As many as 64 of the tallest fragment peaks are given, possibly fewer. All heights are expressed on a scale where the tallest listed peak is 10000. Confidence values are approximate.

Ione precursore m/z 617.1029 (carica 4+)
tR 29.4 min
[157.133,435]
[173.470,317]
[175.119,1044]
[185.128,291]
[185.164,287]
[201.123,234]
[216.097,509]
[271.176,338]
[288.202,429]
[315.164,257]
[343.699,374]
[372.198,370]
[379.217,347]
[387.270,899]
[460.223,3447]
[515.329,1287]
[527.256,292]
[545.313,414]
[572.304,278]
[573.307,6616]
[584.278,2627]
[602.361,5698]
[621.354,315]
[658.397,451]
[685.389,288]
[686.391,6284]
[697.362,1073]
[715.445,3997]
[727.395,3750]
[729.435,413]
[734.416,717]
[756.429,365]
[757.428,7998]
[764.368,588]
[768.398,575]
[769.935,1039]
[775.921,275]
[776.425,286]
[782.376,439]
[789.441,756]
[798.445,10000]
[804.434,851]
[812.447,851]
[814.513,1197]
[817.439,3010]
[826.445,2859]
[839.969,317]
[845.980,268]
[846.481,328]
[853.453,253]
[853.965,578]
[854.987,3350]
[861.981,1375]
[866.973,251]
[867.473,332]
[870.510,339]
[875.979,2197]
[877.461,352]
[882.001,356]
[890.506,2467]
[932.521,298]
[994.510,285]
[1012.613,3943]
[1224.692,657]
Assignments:
mz,ion
157.133,int(LA-CO)
175.119,y1+
185.128,int(LA)
201.123,int(TV)
216.097,int(SQ)
271.176,y2-NH3+
288.202,y2+
315.164,int(SQV)
372.198,int(GASR)
387.270,y3+
460.223,b2+
515.329,y4+
545.313,a3+
573.307,b3+
602.361,y5+
621.354,b10++
658.397,a4+
686.391,b4+
715.445,y6+
727.395,b12++
729.435,a5+
734.416,y13++
757.428,b5+
769.935,y14++
775.921,b13++
776.425,b13++ 13C
789.441,y15-H2O++
798.445,y15++
814.513,y7+
817.439,b14-H2O++
826.445,b14++
845.980,y16-H2O++
846.481,y16-NH3++
854.987,y16++
866.973,b15-H2O++
867.473,b15-NH3++
870.510,b6+
875.979,b15++
890.506,y17++
932.521,b16++
1012.613,y9+
1224.692,y11+
Assignment: (+229.16)-DDILALGASRPDPTVISQVIR
Est. probability: 99%
Precursor mass error: -1.1 ppm | Intensity explained: 86% | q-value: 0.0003 | Protein match: Uncharacterized protein (CTHT_0000280, G0RXT1) | Residues: 119-139 | Protein's organism: Chaetomium thermophilum | Observed mass: 2464.382 Da

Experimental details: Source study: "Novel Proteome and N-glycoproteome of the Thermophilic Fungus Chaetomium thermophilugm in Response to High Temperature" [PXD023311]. In terms of species, the sample is from Thermochaetoides thermophila. Sample details: strain: CGMCC 3.17990; material: mycelium; medium: CCM medium; time: 3 days growth; temperature: 30, 50 and 55 °C mixed in one TMT set; fraction: 12. The enzyme used for digestion was trypsin. For these measurements the instrument was Q Exactive Plus and fragmentation was done by HCD.